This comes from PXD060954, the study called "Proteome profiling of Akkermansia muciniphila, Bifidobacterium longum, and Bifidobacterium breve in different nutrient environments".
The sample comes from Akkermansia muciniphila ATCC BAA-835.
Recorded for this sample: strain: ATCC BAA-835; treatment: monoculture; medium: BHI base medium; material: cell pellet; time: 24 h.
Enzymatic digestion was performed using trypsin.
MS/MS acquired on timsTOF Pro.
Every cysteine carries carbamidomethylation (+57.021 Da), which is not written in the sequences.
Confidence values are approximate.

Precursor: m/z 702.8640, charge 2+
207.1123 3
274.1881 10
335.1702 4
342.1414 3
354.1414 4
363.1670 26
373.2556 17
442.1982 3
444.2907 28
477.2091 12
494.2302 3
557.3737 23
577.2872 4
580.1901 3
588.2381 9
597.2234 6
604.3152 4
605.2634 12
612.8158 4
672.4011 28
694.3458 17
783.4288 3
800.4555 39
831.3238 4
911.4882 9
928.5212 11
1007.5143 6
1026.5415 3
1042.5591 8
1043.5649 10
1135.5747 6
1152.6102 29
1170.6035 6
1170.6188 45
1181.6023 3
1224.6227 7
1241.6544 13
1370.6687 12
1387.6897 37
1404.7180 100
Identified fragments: 274.1881 y2 | 373.2556 y3 | 444.2907 y4 | 557.3737 y5 | 672.4011 y6 | 800.4555 y7 | 928.5212 y8 | 1042.5591 y9 | 1170.6188 y10 | 1241.6544 y11 | 363.1670 b3 | 477.2091 b4 | 605.2634 b5 | 783.4288 y7-NH3 | 911.4882 y8-NH3 | 1152.6102 y10-H2O | 1224.6227 y11-NH3 | 612.8158 y11-NH3^2 | 588.2381 b5-NH3 | 831.3238 b7-NH3 | 207.1123 a2 | 335.1702 a3 | 694.3458 parent-NH3^2 | 1404.7180 parent | 1043.5649 y9 M+1
First choice: YAQNQQDLAVVR (99%)
Modifications: none
Backbone bonds with an ion: 10 of 11
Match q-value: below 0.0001
From protein: Tetratricopeptide repeat protein (Amuc_1443, B2UKZ2)
Species: Akkermansia muciniphila
Neutral mass: 1403.713 Da
Residues the ladder does not order: V11-R12